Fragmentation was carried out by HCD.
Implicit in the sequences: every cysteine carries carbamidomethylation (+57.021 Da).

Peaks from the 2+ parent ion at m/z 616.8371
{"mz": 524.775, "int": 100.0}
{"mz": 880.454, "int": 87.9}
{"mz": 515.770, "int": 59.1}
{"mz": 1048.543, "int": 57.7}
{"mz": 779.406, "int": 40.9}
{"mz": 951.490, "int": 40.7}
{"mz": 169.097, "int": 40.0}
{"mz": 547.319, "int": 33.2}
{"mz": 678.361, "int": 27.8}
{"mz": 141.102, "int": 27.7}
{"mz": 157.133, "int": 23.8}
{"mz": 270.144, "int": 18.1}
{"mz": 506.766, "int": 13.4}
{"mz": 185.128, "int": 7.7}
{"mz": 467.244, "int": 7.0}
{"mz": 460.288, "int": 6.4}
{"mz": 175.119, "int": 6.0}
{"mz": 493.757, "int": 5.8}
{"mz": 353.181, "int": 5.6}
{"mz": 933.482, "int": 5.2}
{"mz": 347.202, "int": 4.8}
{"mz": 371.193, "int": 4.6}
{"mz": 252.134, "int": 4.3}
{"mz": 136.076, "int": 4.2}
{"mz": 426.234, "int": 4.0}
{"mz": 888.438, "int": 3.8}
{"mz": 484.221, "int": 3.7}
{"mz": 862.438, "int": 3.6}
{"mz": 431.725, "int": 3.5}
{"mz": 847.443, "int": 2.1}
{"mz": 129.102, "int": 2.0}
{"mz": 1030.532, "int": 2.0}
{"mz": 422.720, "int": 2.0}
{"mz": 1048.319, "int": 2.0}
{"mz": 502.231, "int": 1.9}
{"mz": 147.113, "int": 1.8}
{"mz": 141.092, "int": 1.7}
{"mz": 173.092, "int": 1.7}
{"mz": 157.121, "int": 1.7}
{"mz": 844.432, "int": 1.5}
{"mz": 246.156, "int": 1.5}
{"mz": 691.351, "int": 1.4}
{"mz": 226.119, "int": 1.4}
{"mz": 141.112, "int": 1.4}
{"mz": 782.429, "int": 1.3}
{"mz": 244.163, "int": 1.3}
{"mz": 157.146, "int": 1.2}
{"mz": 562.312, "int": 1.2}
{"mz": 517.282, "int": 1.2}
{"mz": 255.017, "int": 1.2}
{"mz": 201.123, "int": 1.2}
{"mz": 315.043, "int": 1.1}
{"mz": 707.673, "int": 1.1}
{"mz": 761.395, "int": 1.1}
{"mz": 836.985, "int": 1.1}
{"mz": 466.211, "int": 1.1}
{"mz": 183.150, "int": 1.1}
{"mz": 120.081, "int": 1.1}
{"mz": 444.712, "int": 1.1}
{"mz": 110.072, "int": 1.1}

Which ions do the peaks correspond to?
175.12 y1; 246.16 y2; 347.20 y3; 460.29 y4; 547.32 y5; 678.36 y6; 779.41 y7; 880.45 y8; 951.49 y9; 1048.54 y10; 524.78 y10^2; 185.13 b2; 761.40 y7-H2O; 862.44 y8-H2O; 431.73 y8-H2O^2; 933.48 y9-H2O; 467.24 y9-H2O^2; 1030.53 y10-H2O; 515.77 y10-H2O^2; 157.13 a2; 141.10 PA-CO internal; 169.10 PA internal; 173.09 AT internal; 201.12 SL internal; 252.13 PAT-H2O internal; 270.14 PAT internal; 371.19 PATT internal; 502.23 PATTM internal

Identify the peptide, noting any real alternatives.
AIPATTMSLTAR, 0.99

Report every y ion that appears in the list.
y1, y2, y3, y4, y5, y6, y7, y8, y9 and y10.